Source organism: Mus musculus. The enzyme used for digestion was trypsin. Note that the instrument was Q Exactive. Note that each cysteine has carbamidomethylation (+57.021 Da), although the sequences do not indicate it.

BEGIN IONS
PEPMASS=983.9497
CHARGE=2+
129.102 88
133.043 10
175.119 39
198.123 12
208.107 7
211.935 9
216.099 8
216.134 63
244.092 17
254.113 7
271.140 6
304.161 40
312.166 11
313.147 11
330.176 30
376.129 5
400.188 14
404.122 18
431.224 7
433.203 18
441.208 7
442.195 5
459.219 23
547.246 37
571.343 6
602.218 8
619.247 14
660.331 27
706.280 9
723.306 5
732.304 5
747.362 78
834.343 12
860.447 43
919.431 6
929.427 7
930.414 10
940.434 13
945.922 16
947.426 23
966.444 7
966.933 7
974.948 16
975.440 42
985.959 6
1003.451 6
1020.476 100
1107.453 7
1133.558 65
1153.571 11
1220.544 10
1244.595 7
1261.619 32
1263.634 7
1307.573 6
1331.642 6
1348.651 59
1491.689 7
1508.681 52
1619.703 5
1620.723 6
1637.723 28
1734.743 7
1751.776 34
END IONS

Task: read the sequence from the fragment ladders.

The uncharged mass of the precursor at m/z 983.9497 (2+) is 1965.885 Da.

Beginning at water plus a proton (19.018), read the y ions from the C-terminus:
y1 175.119: +156.101 = R
y2 304.161: +129.042 = E
y3 433.203: +129.042 = E
y4 547.246: +114.043 = N
y5 660.331: +113.085 = L/I
y6 747.362: +87.031 = S
y7 860.447: +113.085 = L/I
y8 1020.476: +160.029 = C(+57.02)
y9 1133.558: +113.082 = L/I
y10 1261.619: +128.061 = Q
y11 1348.651: +87.032 = S
y12 1508.681: +160.030 = C(+57.02)
y13 1637.723: +129.042 = E
y14 1751.776: +114.053 = N
Intact peptide (MH+) less the final y ion: 215.12 = a mass that would fit K + S

b fragments, read from the N-terminus, starting with one proton (1.007):
b2 216.134: +215.127 = a mass that would fit K + S
b3 330.176: +114.042 = N
b4 459.219: +129.043 = E
b5 619.247: +160.028 = C(+57.02)
b6 706.280: +87.033 = S
b7 834.343: +128.063 = Q
b8 947.426: +113.083 = L/I
b9 1107.453: +160.027 = C(+57.02)
b10 1220.544: +113.091 = L/I
b11 1307.573: +87.029 = S

These steps get as far as {215.127}NECSQLCLSLNEER, leaving the gaps open. I and L are not distinguished.

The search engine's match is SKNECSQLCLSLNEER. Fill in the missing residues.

215.127: SK, 215.127 by calculation
Calculated mass 1965.888 Da; observed 1965.885 Da.

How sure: 0.99
Annotation:
immonium C(cam)	133.04
y1	175.12
b2-H2O	198.12
internal SQ	216.10
b2	216.13
internal NE	244.09
y2	304.16
b3-H2O	312.17
b3-NH3	313.15
b3	330.18
internal CSQ	376.13
internal NEC	404.12
a4	431.22
y3	433.20
b4-H2O	441.21
b4-NH3	442.20
b4	459.22
y4	547.25
b5-NH3	602.22
b5	619.25
y5	660.33
b6	706.28
y6	747.36
b7	834.34
y7	860.45
a8	919.43
y15 2+	940.43
b8	947.43
p-H2O 2+	974.95
p-NH3 2+	975.44
y8-NH3	1003.45
y8	1020.48
b9	1107.45
y9	1133.56
b10	1220.54
y10-NH3	1244.60
y10	1261.62
b11	1307.57
y11	1348.65
y12	1508.68
y13-H2O	1619.70
y13	1637.72
y14-NH3	1734.74
y14	1751.78